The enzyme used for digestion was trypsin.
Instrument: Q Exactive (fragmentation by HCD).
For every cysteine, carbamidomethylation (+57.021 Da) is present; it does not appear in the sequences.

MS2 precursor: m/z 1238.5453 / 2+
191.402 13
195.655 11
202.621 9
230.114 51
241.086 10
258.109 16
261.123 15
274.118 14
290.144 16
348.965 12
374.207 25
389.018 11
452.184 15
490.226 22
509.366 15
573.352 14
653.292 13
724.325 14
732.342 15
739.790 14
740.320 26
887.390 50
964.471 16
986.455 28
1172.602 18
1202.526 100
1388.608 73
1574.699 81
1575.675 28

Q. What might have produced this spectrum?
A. TQSWQEAAWWSEVFSYAEDR (confidence 99%)

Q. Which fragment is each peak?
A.
230.114  b2+
258.109  internal QE
274.118  internal SW
290.144  y2+
490.226  y4+
653.292  y5+
740.320  y6+
887.390  y7+
986.455  y8+
1202.526  y10+
1388.608  y11+
1574.699  y12+

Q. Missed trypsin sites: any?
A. None were missed.

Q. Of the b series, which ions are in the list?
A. b2.